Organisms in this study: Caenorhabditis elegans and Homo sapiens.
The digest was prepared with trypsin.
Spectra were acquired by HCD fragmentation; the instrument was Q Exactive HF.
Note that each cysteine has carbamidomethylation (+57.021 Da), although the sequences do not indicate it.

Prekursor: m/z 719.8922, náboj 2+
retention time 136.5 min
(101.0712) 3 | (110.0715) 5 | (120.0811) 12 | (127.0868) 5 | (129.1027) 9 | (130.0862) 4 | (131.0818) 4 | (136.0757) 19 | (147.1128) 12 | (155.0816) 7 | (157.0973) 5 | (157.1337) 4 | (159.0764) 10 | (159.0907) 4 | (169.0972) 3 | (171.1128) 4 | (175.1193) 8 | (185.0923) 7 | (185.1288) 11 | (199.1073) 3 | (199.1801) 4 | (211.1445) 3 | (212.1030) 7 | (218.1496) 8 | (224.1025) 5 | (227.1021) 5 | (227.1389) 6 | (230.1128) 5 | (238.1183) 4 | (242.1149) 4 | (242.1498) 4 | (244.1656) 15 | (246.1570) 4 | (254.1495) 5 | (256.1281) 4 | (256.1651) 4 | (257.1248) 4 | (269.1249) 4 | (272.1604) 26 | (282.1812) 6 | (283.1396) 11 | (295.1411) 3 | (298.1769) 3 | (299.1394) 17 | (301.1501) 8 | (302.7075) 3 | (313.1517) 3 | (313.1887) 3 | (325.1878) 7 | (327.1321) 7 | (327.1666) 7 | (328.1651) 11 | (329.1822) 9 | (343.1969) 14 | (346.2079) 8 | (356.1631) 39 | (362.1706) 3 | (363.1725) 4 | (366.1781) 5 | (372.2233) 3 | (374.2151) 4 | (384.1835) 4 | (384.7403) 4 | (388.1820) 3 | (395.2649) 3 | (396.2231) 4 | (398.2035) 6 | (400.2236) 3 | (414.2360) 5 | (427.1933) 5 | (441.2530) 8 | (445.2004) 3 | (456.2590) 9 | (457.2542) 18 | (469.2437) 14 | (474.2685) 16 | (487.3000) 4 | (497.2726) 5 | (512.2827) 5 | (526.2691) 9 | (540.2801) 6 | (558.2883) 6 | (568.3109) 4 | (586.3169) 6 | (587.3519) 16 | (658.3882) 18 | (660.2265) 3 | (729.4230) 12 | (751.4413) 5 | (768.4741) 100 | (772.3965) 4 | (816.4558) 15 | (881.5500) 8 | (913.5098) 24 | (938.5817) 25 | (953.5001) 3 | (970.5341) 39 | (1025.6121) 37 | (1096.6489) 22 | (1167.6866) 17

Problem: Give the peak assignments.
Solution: y1 (147.1128); y2 (218.1496); y3 (346.2079); y4 (474.2685); y5 (587.3519); y6 (658.3882); y7 (729.4230); y8 (816.4558); y9 (913.5098); y9^2 (457.2542); y10 (970.5341); b3 (356.1631); b4 (469.2437); b5 (526.2691); y1-H2O (129.1027); y1-NH3 (130.0862); y3-NH3 (329.1822); y4-H2O (456.2590); y10-NH3 (953.5001); a3 (328.1651); a4 (441.2530); internal SAA-H2O (212.1030); internal GPS-H2O (224.1025); internal SAA (230.1128); internal PSA-H2O (238.1183); internal GPS (242.1149); internal PSA (256.1281); internal AAI (256.1651); internal GPSA (313.1517); internal AIQ (313.1887); internal PSAA (327.1666); internal SAAI (343.1969); internal PSAAIQ (568.3109); Q immonium (101.0712)

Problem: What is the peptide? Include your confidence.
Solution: [-17.0265]-QMLLGPSAAIQQAK
Certainty: secure, 99%

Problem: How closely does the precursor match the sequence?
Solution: Calculated m/z: 719.8898; error: +3.4 ppm.

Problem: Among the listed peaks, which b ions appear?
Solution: b3, b4 and b5.

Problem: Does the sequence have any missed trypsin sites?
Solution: None present.